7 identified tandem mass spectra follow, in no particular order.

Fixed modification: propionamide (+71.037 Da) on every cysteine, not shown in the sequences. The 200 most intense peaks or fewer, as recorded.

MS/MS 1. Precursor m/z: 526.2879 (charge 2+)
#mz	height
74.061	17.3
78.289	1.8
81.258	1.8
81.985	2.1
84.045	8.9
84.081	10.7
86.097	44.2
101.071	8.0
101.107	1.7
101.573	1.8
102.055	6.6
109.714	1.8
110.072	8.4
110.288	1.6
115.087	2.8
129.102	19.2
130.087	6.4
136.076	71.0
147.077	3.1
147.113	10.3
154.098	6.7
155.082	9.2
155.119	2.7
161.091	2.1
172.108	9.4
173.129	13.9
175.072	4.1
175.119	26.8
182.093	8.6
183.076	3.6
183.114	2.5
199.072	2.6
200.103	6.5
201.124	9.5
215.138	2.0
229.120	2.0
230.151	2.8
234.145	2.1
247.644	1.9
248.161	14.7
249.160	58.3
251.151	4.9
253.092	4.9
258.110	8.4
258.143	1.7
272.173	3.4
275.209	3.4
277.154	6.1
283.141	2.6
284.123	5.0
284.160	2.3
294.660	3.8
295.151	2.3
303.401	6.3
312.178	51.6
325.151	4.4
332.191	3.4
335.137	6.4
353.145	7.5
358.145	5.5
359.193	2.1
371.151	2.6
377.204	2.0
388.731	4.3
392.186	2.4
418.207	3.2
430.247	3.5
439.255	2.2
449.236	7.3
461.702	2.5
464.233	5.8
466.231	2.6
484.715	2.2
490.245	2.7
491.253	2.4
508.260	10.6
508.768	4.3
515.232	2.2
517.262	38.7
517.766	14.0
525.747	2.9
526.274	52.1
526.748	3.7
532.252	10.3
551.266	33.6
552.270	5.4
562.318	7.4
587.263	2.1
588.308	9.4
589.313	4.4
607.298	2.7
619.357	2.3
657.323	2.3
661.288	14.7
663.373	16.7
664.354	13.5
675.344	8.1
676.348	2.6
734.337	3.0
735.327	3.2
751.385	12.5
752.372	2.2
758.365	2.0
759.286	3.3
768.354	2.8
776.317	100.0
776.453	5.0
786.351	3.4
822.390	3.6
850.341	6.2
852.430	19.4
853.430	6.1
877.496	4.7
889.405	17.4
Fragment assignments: y1 at 175.119, y2 at 312.178, y3 at 449.236, y4 at 562.318, y5 at 663.373, y5^2 at 332.191, y6 at 776.453, y6^2 at 388.731, y7 at 877.496, y7^2 at 439.255, b2 at 175.072, b5 at 490.245, y2-17 at 295.151, y7-18^2 at 430.247, b3-18 at 258.110, a2 at 147.077, imm(T) at 74.061, imm(L/I) at 86.097, imm(H) at 110.072
Proposed sequence: SSTLTLHHR
Probability: 99%
Mods: none | Molecular formula: C44H74N16O14 | Explained intensity: 21% | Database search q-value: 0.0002 | Neutral mass: 1050.561 Da | Order not shown by the fragments: none

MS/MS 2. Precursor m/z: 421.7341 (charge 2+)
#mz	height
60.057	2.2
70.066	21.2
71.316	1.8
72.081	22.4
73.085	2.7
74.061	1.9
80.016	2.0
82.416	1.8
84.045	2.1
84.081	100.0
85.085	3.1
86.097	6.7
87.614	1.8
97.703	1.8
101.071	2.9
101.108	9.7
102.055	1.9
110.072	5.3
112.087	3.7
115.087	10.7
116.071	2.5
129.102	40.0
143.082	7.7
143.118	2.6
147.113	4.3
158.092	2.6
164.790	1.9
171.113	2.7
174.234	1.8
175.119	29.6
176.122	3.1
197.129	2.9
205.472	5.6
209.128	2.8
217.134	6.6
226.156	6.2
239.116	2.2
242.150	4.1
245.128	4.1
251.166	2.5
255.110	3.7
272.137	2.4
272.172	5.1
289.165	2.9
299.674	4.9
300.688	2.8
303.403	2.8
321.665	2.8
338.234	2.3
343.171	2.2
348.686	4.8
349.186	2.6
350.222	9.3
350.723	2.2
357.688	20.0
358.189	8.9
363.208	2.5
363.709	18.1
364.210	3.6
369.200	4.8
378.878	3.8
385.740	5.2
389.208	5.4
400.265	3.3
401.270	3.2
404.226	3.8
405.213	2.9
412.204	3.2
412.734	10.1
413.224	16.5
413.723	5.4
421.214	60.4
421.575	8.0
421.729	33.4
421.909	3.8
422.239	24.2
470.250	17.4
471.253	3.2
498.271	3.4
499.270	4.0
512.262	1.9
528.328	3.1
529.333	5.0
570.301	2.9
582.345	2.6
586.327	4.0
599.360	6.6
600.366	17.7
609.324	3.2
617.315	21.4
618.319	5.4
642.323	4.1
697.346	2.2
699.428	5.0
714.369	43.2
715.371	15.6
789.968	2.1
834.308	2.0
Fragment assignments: y1 at 175.119, y3 at 369.200, y4 at 470.250, y5 at 617.315, y6 at 714.369, y6^2 at 357.688, b2 at 226.156, y1-17 at 158.092, y6-17 at 697.346, y6-18^2 at 348.686, b2-17 at 209.128, a1 at 101.108, precursor-18^2 at 412.734, precursor-17^2 at 413.224, imm(P) at 70.066, imm(T) at 74.061, imm(K-17) at 84.081, imm(H) at 110.072, imm(R-17) at 112.087, imm(K-17) isotope at 85.085, y1 isotope at 176.122, y6-18^2 isotope at 349.186, y6^2 isotope at 358.189, precursor-17^2 isotope at 413.723, y4 isotope at 471.253, y5 isotope at 618.319, y6 isotope at 715.371
Proposed sequence: KPFTGHR
Probability: 98%
Mods: none | Molecular formula: C38H59N13O9 | Explained intensity: 45% | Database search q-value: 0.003 | Neutral mass: 841.454 Da | Order not shown by the fragments: G5-H6

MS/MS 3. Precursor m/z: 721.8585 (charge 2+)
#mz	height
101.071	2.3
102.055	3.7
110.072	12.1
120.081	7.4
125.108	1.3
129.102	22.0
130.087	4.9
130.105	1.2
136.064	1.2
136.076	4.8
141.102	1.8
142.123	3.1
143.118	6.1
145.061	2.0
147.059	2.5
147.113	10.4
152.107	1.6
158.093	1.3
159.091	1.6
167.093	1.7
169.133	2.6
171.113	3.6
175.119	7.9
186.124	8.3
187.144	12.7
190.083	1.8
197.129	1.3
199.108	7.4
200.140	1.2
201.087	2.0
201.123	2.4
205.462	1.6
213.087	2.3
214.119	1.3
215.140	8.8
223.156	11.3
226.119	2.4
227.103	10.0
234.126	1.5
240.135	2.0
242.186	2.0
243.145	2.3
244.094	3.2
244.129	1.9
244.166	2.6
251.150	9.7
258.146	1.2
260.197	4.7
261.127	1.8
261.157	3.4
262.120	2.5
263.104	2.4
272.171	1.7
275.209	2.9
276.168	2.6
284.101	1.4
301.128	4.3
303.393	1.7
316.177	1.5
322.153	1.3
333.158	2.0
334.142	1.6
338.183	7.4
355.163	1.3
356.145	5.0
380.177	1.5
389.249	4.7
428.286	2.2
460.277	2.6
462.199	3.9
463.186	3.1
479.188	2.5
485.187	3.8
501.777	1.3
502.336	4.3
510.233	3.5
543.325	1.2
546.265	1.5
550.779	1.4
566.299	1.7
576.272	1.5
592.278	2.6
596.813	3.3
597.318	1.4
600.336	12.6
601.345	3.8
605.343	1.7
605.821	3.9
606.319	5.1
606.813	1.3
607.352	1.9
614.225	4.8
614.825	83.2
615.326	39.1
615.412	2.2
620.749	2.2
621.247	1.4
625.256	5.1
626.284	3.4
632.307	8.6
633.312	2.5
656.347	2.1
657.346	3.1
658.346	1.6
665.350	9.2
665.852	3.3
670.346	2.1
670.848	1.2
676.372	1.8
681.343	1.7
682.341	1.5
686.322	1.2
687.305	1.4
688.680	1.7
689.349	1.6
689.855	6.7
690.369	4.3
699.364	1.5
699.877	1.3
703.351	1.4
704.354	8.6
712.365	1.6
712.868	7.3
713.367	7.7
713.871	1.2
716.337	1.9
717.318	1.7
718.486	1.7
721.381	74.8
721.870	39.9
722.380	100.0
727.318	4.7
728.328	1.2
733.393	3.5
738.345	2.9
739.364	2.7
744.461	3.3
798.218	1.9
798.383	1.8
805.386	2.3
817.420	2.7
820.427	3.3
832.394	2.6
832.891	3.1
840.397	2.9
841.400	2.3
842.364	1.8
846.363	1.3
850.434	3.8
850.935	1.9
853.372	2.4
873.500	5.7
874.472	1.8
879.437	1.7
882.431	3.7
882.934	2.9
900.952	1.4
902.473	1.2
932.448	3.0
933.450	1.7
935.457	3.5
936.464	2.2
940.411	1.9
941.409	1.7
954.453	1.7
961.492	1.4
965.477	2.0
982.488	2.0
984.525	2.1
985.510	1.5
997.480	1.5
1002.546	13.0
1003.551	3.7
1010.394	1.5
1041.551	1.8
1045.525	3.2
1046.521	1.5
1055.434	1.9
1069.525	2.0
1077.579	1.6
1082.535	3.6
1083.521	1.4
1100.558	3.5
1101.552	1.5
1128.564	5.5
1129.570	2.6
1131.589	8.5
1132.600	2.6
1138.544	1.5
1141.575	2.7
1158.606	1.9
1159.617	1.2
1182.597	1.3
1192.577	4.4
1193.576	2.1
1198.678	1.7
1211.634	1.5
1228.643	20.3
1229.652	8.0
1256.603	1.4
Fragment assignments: y1 at 147.113, y2 at 261.157, y5 at 546.265, y8 at 817.420, y9 at 932.448, y10 at 1045.525, y11 at 1192.577, b2 at 251.150, b5 at 626.284, y1-18 at 129.102, y1-17 at 130.087, y2-18 at 243.145, y2-17 at 244.129, y7-18 at 686.322, y7-17 at 687.305, y11-64 at 1128.564, b3-18 at 380.177, b8-18 at 879.437, a2 at 223.156, precursor-64^2 at 689.855, imm(H) at 110.072, y1-18 isotope at 130.105, y9 isotope at 933.450, y10 isotope at 1046.521, y11-64 isotope at 1129.570, y11 isotope at 1193.576
Proposed sequence: HIM[+15.9949]IDLGTGNNNK
Probability: 90%
Mods: oxidation on M3 | Molecular formula: C59H99N19O21S | Explained intensity: 13% | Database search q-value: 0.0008 | Neutral mass: 1441.702 Da | Order not shown by the fragments: H1-I2, L6-T8, G9-N11

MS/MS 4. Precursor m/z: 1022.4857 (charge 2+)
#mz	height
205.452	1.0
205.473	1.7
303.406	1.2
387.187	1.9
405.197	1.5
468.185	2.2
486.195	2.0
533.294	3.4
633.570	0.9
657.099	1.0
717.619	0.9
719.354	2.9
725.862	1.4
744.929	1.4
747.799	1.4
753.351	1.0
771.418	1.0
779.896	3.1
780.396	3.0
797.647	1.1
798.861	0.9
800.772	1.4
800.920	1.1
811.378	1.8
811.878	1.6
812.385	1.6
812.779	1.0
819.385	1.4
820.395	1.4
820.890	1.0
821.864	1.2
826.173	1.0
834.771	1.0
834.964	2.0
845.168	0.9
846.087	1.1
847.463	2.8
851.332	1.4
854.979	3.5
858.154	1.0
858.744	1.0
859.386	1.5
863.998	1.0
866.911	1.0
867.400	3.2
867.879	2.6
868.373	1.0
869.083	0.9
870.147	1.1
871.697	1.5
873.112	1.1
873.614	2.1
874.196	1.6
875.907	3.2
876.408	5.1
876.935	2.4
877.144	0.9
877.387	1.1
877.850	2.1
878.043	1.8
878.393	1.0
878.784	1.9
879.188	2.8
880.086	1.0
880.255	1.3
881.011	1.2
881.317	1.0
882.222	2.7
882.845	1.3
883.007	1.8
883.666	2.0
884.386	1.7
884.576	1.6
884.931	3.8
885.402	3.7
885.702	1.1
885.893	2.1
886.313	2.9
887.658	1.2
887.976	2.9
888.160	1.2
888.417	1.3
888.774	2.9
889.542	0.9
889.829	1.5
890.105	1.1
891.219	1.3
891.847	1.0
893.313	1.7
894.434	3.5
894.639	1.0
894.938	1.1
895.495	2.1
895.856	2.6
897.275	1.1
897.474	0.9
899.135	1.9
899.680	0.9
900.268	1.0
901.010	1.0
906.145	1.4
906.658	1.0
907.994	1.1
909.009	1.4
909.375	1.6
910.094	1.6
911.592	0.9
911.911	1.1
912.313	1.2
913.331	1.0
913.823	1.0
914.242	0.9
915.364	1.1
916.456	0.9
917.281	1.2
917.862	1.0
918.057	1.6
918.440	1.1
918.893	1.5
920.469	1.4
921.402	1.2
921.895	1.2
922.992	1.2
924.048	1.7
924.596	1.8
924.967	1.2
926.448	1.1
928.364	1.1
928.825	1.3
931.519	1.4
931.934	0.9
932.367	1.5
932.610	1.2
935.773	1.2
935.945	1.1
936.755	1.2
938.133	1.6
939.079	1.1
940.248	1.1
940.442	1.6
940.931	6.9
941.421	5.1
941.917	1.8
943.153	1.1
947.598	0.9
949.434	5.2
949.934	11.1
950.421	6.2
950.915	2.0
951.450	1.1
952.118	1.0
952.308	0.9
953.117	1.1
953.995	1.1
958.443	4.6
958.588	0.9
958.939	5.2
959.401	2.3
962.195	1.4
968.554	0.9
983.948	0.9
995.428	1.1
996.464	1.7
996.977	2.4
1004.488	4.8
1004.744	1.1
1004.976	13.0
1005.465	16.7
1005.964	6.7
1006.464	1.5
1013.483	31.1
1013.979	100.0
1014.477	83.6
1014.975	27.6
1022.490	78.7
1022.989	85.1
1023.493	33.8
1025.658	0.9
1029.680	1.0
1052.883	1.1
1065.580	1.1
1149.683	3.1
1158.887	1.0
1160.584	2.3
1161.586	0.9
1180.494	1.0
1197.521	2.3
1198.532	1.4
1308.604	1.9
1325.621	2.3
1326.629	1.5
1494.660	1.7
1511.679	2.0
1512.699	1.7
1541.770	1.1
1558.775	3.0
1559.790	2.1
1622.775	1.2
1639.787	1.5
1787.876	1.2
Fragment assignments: y3 at 405.197, y4 at 533.294, y6 at 719.354, y7 at 847.463, y10 at 1160.584, y13 at 1558.775, y13^2 at 779.896, y15 at 1787.876, y15^2 at 894.434, y16^2 at 958.443, b4 at 486.195, b7 at 884.386, b10 at 1197.521, b11 at 1325.621, b13 at 1511.679, b14 at 1639.787, b14^2 at 820.395, b15^2 at 884.931, b16^2 at 949.434, y3-18 at 387.187, y13-17 at 1541.770, y16-17^2 at 949.934, b4-18 at 468.185, b10-17 at 1180.494, b11-17 at 1308.604, b13-17 at 1494.660, b14-17 at 1622.775, b14-18^2 at 811.378, b15-18^2 at 875.907, b15-17^2 at 876.408, b16-18^2 at 940.442, b16-17^2 at 940.931, precursor-18^2 at 1013.483, precursor-17^2 at 1013.979, precursor^2 at 1022.490, y13^2 isotope at 780.396, b14-18^2 isotope at 811.878, b14-18^2 2nd isotope at 812.385, b14^2 isotope at 820.890, y15^2 isotope at 894.938, y16^2 isotope at 958.939, precursor-17^2 isotope at 1014.477, precursor-17^2 2nd isotope at 1014.975, precursor^2 isotope at 1022.989, precursor^2 2nd isotope at 1023.493, y10 isotope at 1161.586, b10 isotope at 1198.532, b11 isotope at 1326.629, y13 isotope at 1559.790
Proposed sequence: QQNDQNRPSEKGEKEEK
Probability: 99%
Mods: none | Molecular formula: C81H134N28O34 | Explained intensity: 68% | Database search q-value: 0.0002 | Neutral mass: 2042.957 Da | Order not shown by the fragments: N3-D4, Q5-R7, P8-E10, G12-E13

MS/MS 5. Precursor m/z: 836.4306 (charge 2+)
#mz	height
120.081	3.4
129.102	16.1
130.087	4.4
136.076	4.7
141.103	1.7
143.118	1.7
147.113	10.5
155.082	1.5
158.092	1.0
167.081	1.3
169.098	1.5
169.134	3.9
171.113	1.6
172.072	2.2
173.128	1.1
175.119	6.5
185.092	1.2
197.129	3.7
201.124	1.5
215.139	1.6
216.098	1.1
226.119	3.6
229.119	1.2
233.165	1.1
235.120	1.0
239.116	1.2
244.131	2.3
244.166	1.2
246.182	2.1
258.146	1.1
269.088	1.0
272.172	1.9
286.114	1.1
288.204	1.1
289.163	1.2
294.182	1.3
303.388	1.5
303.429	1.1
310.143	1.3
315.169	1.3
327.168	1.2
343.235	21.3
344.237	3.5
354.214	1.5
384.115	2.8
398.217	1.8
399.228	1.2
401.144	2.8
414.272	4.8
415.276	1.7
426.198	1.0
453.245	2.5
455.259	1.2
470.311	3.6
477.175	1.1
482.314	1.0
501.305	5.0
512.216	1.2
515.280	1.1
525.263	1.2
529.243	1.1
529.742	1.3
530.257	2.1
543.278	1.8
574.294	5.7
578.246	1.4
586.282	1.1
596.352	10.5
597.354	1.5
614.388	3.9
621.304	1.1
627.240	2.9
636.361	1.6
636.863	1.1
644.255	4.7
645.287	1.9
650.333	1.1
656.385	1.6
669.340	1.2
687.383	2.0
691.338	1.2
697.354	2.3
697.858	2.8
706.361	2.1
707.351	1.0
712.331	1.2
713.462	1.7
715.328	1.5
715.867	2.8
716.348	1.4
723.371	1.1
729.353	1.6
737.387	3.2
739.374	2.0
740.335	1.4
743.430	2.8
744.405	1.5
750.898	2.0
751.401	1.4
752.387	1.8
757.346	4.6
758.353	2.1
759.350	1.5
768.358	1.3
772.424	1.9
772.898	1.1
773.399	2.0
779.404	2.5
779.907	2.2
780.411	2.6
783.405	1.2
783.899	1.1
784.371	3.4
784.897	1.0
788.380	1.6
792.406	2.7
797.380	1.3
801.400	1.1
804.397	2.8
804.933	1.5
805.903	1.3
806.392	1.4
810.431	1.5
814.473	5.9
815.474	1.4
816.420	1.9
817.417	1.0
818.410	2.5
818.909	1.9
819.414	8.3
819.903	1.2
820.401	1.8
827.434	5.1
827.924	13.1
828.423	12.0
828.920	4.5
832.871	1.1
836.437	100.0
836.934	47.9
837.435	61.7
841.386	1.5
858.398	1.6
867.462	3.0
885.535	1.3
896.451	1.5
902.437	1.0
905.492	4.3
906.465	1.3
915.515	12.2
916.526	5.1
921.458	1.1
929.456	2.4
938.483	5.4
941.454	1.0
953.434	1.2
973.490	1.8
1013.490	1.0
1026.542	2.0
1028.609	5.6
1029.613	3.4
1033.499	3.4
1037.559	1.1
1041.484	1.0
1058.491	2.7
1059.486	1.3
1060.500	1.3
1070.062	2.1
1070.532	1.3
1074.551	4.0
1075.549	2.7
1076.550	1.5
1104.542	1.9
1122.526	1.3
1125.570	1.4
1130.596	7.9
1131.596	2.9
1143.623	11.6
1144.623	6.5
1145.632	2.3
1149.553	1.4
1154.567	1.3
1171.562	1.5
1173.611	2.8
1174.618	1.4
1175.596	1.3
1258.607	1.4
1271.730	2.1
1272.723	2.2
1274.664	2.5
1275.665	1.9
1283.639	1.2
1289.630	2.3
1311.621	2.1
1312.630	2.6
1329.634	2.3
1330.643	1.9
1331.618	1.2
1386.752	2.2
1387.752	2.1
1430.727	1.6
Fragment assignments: y1 at 147.113, y2 at 246.182, y3 at 343.235, y4 at 414.272, y5 at 501.305, y6 at 614.388, y7 at 743.430, y8 at 814.473, y9 at 915.515, y10 at 1028.609, y11 at 1143.623, y12 at 1271.730, y12^2 at 636.361, y13 at 1386.752, y14^2 at 750.898, y15^2 at 779.404, b2 at 172.072, b3 at 286.114, b4 at 401.144, b5 at 529.243, b6 at 644.255, b7 at 757.346, b8 at 858.398, b10 at 1058.491, b10^2 at 529.742, b11 at 1171.562, b11^2 at 586.282, b12 at 1258.607, b13 at 1329.634, y1-18 at 129.102, y1-17 at 130.087, y8-17^2 at 399.228, b3-17 at 269.088, b4-17 at 384.115, b5-17 at 512.216, b6-17 at 627.240, b13-18 at 1311.621, a7 at 729.353, precursor-18^2 at 827.434, precursor-17^2 at 827.924, precursor^2 at 836.437, int AP-28 at 141.103, int AP at 169.098, int PV-28 at 169.134, int LS-28 at 173.128, int PV at 197.129, int LS at 201.124, int IT at 215.139, int DI at 229.119, int DK at 244.131, y3 isotope at 344.237, y4 isotope at 415.276, y12^2 isotope at 636.863, y14^2 isotope at 751.401, b7 isotope at 758.353, b7 2nd isotope at 759.350, y15^2 isotope at 779.907, y15^2 2nd isotope at 780.411, y8 isotope at 815.474, precursor-17^2 isotope at 828.423, precursor-17^2 2nd isotope at 828.920, precursor^2 isotope at 836.934, precursor^2 2nd isotope at 837.435, y9 isotope at 916.526, y10 isotope at 1029.613, b10 isotope at 1059.486, y11 isotope at 1144.623, y11 2nd isotope at 1145.632, y12 isotope at 1272.723, b13-18 isotope at 1312.630, b13 isotope at 1330.643, y13 isotope at 1387.752
Proposed sequence: NGNDKDITAELSAPVK
Probability: 99%
Mods: none | Molecular formula: C70H118N20O27 | Explained intensity: 65% | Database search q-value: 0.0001 | Neutral mass: 1670.847 Da | Order not shown by the fragments: none

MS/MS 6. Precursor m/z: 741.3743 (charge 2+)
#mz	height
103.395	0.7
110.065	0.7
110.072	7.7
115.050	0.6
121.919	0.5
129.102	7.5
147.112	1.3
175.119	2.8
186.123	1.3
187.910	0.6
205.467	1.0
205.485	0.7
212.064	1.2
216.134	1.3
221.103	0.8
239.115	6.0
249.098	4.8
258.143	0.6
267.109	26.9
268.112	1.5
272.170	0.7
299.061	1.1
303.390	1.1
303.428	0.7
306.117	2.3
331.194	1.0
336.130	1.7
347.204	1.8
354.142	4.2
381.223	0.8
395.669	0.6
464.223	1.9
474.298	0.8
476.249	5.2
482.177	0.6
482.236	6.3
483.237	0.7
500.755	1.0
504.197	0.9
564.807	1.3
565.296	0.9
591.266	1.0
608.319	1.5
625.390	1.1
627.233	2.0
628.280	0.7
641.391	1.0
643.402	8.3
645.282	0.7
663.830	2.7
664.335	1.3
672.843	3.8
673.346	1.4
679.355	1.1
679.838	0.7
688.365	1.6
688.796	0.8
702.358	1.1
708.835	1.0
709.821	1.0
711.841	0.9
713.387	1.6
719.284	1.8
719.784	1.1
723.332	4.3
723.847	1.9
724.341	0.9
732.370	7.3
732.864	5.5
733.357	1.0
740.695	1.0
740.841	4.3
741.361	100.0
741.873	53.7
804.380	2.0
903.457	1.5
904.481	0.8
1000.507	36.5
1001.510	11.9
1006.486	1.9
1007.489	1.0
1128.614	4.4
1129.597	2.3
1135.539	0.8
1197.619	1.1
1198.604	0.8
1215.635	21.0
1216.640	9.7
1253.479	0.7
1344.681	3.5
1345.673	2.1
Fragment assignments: y1 at 175.119, y3 at 347.204, y4 at 476.249, y5 at 591.266, y7 at 804.380, y8 at 903.457, y9 at 1000.507, y9^2 at 500.755, y10 at 1128.614, y10^2 at 564.807, y11 at 1215.635, y11^2 at 608.319, y12 at 1344.681, y12^2 at 672.843, b2 at 267.109, b3 at 354.142, b4 at 482.236, b9 at 1006.486, b10 at 1135.539, y11-18 at 1197.619, y11-17 at 1198.604, y12-18^2 at 663.830, b2-18 at 249.098, b3-18 at 336.130, b4-18 at 464.223, a2 at 239.115, precursor-18^2 at 732.370, int SK at 216.134, imm(H) at 110.072, b2 isotope at 268.112, b4 isotope at 483.237, y12-18^2 isotope at 664.335, y12^2 isotope at 673.346, y9 isotope at 1001.510, b9 isotope at 1007.489, y11 isotope at 1216.640
Proposed sequence: HESKPVNVDEATR
Probability: 99%
Mods: none | Molecular formula: C61H100N20O23 | Explained intensity: 45% | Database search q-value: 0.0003 | Neutral mass: 1480.734 Da | Order not shown by the fragments: N7-V8, A11-T12

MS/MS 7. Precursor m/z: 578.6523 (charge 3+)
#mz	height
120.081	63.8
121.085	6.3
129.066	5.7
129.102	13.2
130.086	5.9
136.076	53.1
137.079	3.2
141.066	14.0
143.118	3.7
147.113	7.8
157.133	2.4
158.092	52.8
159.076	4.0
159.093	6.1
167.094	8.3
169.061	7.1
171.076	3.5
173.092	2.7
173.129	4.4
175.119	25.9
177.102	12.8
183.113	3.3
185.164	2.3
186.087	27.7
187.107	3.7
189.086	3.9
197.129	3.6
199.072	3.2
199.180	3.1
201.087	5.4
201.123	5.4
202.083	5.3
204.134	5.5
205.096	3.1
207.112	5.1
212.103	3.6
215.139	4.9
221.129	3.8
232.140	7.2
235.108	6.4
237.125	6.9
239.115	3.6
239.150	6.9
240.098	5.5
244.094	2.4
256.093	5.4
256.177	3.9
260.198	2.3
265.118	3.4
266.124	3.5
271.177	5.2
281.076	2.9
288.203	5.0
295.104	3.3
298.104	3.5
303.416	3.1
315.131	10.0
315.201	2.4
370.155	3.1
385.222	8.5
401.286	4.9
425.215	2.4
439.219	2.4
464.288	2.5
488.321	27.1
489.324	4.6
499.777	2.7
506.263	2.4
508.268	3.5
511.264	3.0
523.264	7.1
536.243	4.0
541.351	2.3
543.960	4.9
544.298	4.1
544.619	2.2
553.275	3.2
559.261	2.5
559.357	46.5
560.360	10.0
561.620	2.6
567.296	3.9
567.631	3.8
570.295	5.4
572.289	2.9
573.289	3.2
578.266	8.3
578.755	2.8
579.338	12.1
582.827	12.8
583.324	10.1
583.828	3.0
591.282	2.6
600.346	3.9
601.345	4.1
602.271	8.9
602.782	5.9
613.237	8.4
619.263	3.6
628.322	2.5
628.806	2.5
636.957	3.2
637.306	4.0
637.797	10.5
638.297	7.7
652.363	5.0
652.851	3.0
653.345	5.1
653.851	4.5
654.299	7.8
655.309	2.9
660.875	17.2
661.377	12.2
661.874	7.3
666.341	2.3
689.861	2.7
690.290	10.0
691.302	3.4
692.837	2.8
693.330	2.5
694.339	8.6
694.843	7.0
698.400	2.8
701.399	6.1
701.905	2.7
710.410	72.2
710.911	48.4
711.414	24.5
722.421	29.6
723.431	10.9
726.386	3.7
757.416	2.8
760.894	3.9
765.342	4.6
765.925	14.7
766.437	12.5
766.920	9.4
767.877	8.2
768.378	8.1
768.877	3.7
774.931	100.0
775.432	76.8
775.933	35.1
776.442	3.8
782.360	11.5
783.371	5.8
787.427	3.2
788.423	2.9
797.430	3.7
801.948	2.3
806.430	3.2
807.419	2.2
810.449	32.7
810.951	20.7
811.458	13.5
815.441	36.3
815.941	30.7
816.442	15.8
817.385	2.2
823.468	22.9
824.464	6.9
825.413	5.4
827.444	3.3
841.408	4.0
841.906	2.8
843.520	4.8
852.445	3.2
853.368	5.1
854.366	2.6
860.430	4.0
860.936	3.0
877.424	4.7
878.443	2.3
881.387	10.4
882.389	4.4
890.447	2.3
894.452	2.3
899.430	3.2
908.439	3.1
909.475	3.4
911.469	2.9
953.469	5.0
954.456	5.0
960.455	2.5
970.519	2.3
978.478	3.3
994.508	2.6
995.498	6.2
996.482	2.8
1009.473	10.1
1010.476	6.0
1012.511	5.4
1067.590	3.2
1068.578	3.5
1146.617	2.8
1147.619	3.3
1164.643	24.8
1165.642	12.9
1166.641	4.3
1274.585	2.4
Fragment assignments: y1 at 175.119, y2 at 288.203, y3 at 401.286, y4 at 488.321, y5 at 559.357, y6 at 722.421, y7 at 823.468, y9 at 1067.590, y10 at 1164.643, y10^2 at 582.827, y11^2 at 660.875, y12^2 at 710.410, y13^2 at 774.931, y14^2 at 810.449, b2 at 186.087, b3 at 315.131, b5 at 570.295, b8 at 911.469, y2-17 at 271.177, y5-18 at 541.351, y10-17 at 1147.619, y11-17^2 at 652.363, y12-18^2 at 701.399, y13-18^2 at 765.925, b2-17 at 169.061, b3-17 at 298.104, b5-17 at 553.275, b8-17 at 894.452, b9-18 at 994.508, b9-17 at 995.498, a2 at 158.092, int AS-18 at 141.066, int AS at 159.076, int AE-28 at 173.092, int SL-28 at 173.129, int SL-18 at 183.113, int AE at 201.087, int SL at 201.123, int YA-28 at 207.112, int YA at 235.108, int TY-28 at 237.125, int VR at 256.177, int TY at 265.118, int EVR at 385.222, imm(F) at 120.081, imm(Y) at 136.076, imm(F) isotope at 121.085, imm(Y) isotope at 137.079, y4 isotope at 489.324, y5 isotope at 560.360, y10^2 isotope at 583.324, y10^2 2nd isotope at 583.828, y11^2 isotope at 661.377, y11^2 2nd isotope at 661.874, y12-18^2 isotope at 701.905, y12^2 isotope at 710.911, y12^2 2nd isotope at 711.414, y13^2 isotope at 775.432, y13^2 2nd isotope at 775.933, y14^2 isotope at 810.951, y14^2 2nd isotope at 811.458, y7 isotope at 824.464, y10 isotope at 1165.642, y10 2nd isotope at 1166.641
Proposed sequence: NAEVRPPFTYASLIR
Probability: 99%
Mods: none | Molecular formula: C79H124N22O22 | Explained intensity: 61% | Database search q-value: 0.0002 | Neutral mass: 1732.935 Da | Order not shown by the fragments: P7-F8

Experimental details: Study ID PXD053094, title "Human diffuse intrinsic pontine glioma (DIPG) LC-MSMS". Organism(s): Homo sapiens. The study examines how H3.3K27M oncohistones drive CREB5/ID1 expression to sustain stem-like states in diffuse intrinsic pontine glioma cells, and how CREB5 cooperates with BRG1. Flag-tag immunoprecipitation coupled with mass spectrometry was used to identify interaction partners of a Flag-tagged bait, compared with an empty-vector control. Sample details: material: anti-Flag immunoprecipitate from whole-cell lysate; extract: Flag affinity pull-down, SDS-PAGE gel bands. Peptides were generated by digestion with trypsin. MS instrument: Q Exactive HF | fragmentation: HCD.